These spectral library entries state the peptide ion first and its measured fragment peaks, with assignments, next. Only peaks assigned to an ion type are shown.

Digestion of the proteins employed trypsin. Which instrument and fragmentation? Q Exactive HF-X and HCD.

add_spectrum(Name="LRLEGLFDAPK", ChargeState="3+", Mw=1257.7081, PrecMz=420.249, mz=[120.083, 569.348, 244.169, 577.306, 430.236, 682.434, 315.207, 654.439, 147.115, 129.104, 289.157, 226.158, 512.326, 541.354, 263.107, 253.169, 130.088, 270.196, 143.120, 235.111, 747.411, 551.334, 233.168, 484.330, 383.283, 102.057, 664.422, 169.099, 141.104, 412.229, 559.297, 552.327, 215.142, 300.158, 573.330, 690.392, 171.115, 334.143, 355.290, 243.137, 297.196, 413.209, 261.163, 101.109, 187.073, 256.666, 944.536, 285.177], I=[100, 74, 65, 49, 43, 40, 28, 24, 23, 22, 13, 12, 12, 11, 9, 8, 8, 7, 7, 4, 4, 4, 4, 3, 3, 3, 3, 3, 3, 3, 3, 2, 2, 2, 2, 2, 2, 2, 2, 2, 2, 2, 2, 2, 2, 1, 1, 1], label=["immonium F", "b(5)", "y(2)", "y(5)", "y(4)", "b(6)", "y(3)", "a(6)", "y(1)", "y(1)-H2O", "y(5) 2+", "y(2)-H2O", "b(4)", "a(5)", "FD internal", "b(2)-NH3", "y(1)-NH3", "b(2)", "GL-CO internal", "FD-CO internal", "y(7)", "b(5)-H2O", "LF-CO internal", "a(4)", "b(3)", "immonium E", "b(6)-H2O", "AP internal", "AP-CO internal", "y(4)-H2O", "y(5)-H2O", "b(5)-NH3", "LE-CO internal", "LEG internal", "y(10) 2+", "y(6)", "GL internal", "FDA internal", "a(3)", "LE internal", "y(3)-H2O", "y(4)-NH3", "LF internal", "immonium K", "EG internal", "b(4) 2+", "b(8)", "b(5) 2+"])
Est. probability: 0.99

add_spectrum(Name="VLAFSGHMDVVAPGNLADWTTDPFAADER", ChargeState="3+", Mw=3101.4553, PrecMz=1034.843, mz=[805.397, 1227.634, 1156.595, 1122.519, 568.280, 1021.473, 304.166, 269.128, 938.940, 1057.530, 920.422, 453.251, 159.094, 382.214, 938.441, 1308.608, 1423.626, 958.458, 1494.675, 804.925, 490.232, 419.194, 175.121, 561.268, 1023.492, 1029.529, 120.083, 185.168, 213.164, 843.435, 712.393, 340.169, 228.139, 708.341, 155.084, 1128.596, 991.005, 284.201, 1794.890, 973.965, 474.207], I=[100, 79, 40, 38, 37, 35, 35, 32, 25, 23, 21, 18, 17, 17, 16, 15, 15, 14, 13, 13, 12, 10, 9, 9, 8, 7, 7, 7, 7, 7, 6, 6, 5, 4, 4, 4, 4, 4, 4, 3, 3], label=["y(7)", "b(12)", "b(11)", "y(10)", "PGNLAD internal", "y(9)", "y(2)", "PGN internal", "y(17) 2+ isotope", "b(10)", "y(8)", "PGNLA internal", "immonium W", "PGNL internal", "y(17) 2+", "y(11)", "y(12)", "b(9)", "y(13)", "b(16) 2+", "y(4)", "y(3)", "y(1)", "y(5)", "y(19) 2+", "a(10)", "immonium F", "a(2)", "b(2)", "b(8)", "b(7)", "APGN internal", "NL internal", "y(6)", "PG internal", "a(11)", "b(19) 2+", "b(3)", "b(18)", "y(18) 2+", "ADWT internal"])
Est. probability: 0.99